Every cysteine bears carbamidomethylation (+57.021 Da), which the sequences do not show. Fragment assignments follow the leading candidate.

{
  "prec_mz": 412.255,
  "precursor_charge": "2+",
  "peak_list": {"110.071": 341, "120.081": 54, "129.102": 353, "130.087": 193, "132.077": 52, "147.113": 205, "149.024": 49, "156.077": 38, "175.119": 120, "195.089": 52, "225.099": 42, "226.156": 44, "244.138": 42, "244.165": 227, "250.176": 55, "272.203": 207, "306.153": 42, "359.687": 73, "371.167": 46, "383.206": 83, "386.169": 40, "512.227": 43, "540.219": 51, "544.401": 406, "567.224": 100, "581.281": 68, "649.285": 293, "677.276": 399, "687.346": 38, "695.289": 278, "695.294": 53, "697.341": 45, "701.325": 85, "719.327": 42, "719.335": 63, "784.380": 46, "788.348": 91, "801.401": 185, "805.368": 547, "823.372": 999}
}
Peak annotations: nothing assigned
Interpretation: none found
Observed mass: 822.495 Da

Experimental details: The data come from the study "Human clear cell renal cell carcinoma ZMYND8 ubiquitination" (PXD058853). Biological source: Homo sapiens. Sample details: strain: HEK293T; material: cell lysate immunoprecipitate; genotype: overexpression of tagged ZMYND8, ubiquitin and SPOP. The sample was digested using trypsin. The instrument was LTQ Orbitrap Elite. Where isotope peaks gave a fragment's charge, it was converted to its singly charged m/z.